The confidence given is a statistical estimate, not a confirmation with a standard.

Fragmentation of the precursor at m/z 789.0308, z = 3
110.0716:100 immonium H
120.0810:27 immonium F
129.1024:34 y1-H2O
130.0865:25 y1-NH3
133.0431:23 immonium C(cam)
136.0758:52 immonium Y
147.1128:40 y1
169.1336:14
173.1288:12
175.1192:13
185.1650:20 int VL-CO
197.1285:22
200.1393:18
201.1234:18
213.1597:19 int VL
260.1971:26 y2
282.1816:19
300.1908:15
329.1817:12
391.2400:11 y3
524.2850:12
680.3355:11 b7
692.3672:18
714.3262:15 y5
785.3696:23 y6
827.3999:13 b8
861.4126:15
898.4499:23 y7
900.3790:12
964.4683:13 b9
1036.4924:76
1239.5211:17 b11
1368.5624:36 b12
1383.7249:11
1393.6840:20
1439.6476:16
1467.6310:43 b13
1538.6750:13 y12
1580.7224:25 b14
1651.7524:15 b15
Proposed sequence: IGTHDGVFHC(cam)DEVLAC(cam)YMLK
Estimated confidence: near certain
Chemical formula: C103H157N27O31S3
Precursor mass error: +0.2 ppm
Share of listed intensity explained: 66%
Bond coverage: 11 of 19

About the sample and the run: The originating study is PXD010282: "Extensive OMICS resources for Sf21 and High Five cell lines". Species in the dataset: Spodoptera frugiperda and Trichoplusia ni. Recorded for this sample: strain: Sf21; material: cells; extract: tryptic peptides, high pH reversed-phase prefractionated; method: MaxQuant Andromeda peak list, HCD FTMS. Protease used: trypsin. Fragment peaks have been charge-reduced to 1+ wherever their charge could be determined.